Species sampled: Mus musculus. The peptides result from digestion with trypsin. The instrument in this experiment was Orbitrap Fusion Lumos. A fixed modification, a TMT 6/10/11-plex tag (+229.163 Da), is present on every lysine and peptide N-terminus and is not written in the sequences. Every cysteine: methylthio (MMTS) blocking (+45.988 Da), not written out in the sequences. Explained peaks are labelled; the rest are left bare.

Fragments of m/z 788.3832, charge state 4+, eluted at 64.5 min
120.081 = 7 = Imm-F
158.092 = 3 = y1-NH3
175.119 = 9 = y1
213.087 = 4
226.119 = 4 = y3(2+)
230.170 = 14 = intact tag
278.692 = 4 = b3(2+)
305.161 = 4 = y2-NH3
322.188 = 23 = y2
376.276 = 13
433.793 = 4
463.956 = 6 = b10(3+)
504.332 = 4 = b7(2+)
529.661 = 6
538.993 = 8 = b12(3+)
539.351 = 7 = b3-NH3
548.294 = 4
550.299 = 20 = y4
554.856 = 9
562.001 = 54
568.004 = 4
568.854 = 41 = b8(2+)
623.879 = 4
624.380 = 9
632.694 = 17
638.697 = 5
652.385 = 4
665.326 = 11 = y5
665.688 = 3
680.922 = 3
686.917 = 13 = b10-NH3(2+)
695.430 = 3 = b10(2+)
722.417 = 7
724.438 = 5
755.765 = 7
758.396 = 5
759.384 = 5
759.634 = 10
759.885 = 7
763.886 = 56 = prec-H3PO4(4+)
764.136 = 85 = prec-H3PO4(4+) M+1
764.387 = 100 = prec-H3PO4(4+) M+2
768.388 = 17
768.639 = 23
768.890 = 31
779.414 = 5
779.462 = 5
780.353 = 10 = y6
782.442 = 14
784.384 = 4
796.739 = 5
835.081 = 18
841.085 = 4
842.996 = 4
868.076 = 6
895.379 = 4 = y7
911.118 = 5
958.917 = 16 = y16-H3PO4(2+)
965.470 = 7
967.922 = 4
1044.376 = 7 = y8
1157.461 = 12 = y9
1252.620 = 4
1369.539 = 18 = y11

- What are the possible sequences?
  VARPQILEPRPQS[Phospho]PDLCDDDVEFR
Probability correct: 99%

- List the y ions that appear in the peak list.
  y1, y2, y3, y4, y5, y6, y7, y8, y9 and y11.

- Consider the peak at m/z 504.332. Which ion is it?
  What appears at m/z 504.332 is b7(2+), namely the first 7 residues (VARPQIL), charge 2+.

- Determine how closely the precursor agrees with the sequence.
  A theoretical m/z of 788.3792 puts the error at +5.0 ppm.

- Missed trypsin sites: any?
  No site was missed.